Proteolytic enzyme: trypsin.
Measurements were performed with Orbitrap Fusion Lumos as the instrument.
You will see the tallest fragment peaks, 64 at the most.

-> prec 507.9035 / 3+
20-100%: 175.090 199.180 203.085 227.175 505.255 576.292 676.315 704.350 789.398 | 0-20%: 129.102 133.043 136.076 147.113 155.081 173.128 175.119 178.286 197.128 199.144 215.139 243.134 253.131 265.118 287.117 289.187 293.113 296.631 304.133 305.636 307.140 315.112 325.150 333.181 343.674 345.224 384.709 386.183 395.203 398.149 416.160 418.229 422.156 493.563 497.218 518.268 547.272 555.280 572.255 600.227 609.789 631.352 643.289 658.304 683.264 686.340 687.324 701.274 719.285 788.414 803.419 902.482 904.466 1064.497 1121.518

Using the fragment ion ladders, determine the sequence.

With a charge of 3+, the precursor at m/z 507.9035 amounts to 1520.689 Da as a neutral molecule.

y series, C-terminal residue first, counted from water plus a proton (19.018):
y1 175.119: +156.101 = R
y3 345.224: +170.105 = possibly A + V, or G + L/I (order not shown)
y4 505.255: +160.031 = C(+57.02)
y5 576.292: +71.037 = A
y6 704.350: +128.058 = Q
y7 803.419: +99.069 = V
y8 904.466: +101.047 = T
y9 1064.497: +160.031 = C(+57.02)
y10 1121.518: +57.021 = G
Intact peptide (MH+) less the final y ion: 400.18 = a gap (residues unknown)

Series: b; read from: N-terminus; start: a proton (1.007):
b2 203.085: +202.078 = possibly A + M, or D + S, or T + T (order not shown)
b3 304.133: +101.048 = T
b ion 719.285: +415.152 = a gap (residues unknown)

Joining the ladders at b 304.133 and y 1121.518: 97.05 = P

Combined: (202.078 Da)TPGC[Carbamidomethyl]TVQAC[Carbamidomethyl](170.105 Da)R. These steps give only the mass of each gap.

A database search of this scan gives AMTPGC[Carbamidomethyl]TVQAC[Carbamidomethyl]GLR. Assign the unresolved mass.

AM accounts for the 202.078 gap (calc. 202.078).
GL accounts for the 170.105 gap (calc. 170.106).
Total: 1520.690 Da calculated, 1520.689 Da from the precursor.

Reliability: 99%
Peak assignments: imm C(cam) (133.04), a2 (175.09), y1 (175.12), b2 (203.09), y4++ (253.13), b3 (304.13), internal-PGC[Carbamidomethyl] (315.11), y3 (345.22), internal-TPGC[Carbamidomethyl] (416.16), y4 (505.26), y5 (576.29), b6-H2O (600.23), y11++ (609.79), internal-PGC[Carbamidomethyl]TVQ (643.29), y6-NH3 (687.32), b7-H2O (701.27), y6 (704.35), b7 (719.29), y7 (803.42), y8 (904.47), y9 (1064.50), y10 (1121.52)